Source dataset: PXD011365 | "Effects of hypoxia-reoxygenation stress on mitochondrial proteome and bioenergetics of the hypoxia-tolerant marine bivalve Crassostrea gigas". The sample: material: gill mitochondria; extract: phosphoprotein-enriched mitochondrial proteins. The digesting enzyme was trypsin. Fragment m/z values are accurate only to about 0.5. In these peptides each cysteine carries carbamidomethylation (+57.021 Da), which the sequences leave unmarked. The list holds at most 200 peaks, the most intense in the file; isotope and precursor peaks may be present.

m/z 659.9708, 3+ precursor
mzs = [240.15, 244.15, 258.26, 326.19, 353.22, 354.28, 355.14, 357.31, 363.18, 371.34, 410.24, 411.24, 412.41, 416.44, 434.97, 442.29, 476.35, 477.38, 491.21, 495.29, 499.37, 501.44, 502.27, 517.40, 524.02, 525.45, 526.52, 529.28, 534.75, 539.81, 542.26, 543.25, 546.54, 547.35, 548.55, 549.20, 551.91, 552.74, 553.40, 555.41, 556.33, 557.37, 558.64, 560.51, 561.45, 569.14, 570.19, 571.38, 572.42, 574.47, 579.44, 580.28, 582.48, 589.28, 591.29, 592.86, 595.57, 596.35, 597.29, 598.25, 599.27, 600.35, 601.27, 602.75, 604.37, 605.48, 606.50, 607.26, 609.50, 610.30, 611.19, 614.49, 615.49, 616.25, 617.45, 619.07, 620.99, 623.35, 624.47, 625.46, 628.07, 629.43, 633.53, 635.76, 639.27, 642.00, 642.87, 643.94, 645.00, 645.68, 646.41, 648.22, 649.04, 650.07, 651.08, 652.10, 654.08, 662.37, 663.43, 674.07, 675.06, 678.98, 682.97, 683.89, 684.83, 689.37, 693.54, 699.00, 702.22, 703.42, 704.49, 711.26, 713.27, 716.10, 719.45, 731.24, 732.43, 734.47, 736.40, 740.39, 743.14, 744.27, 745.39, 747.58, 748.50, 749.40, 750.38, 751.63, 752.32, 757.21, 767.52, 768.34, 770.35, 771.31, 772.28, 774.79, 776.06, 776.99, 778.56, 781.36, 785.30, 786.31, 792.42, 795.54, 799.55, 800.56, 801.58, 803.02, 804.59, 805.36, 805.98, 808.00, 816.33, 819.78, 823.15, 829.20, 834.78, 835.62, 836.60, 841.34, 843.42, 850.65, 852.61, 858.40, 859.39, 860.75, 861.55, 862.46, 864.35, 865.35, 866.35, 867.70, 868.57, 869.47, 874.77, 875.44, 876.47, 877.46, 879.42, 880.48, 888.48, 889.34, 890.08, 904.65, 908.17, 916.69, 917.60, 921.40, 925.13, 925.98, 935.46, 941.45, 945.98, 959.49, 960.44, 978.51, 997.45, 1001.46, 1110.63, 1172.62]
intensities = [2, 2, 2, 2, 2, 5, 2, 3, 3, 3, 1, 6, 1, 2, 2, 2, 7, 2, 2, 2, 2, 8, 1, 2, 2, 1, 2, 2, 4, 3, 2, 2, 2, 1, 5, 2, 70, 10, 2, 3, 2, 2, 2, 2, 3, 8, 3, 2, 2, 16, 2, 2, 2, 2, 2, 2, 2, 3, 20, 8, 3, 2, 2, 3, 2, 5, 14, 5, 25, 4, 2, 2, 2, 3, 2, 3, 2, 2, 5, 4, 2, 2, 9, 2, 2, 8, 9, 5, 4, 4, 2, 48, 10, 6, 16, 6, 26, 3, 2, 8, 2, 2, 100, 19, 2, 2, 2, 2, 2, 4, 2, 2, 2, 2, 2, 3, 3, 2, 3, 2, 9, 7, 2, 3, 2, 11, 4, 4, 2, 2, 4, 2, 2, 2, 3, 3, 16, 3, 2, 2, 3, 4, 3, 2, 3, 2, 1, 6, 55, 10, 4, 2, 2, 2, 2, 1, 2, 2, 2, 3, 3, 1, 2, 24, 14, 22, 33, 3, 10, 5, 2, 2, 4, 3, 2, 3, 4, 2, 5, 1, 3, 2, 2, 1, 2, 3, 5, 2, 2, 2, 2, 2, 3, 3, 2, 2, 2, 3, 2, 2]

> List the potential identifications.
#1 QEIGWFDTHDSGELSTR	99%

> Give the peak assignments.
y(12)++ = 682.97, y(10)++ = 551.91, y(14)++ = 804.59, precursor-H2O+++ = 654.08, y(11)++ = 609.50, b(7)-H2O = 858.40, y(15)++ = 860.75, b(5)-NH3 = 597.29, y(15)+++ = 574.47, y(13)++ = 776.06, b(10)-H2O++ = 606.50, y(7) = 749.40, y(8) = 864.35, y(9)++ = 501.44, b(5)-NH3 iso1 = 598.25, y(4) = 476.35, y(8) iso1 = 865.35, y(7) iso1 = 750.38, b(7) = 876.47, y(6) = 662.37, y(3) = 363.18, y(9) = 1001.46, b(3) = 371.34, b(7) iso1 = 877.46, y(4) iso1 = 477.38, y(6) iso1 = 663.43

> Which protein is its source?
Multidrug resistance protein 1 (A0A8W8MIK6), residues 240 to 256; the same sequence is also encoded elsewhere (other genes: 3).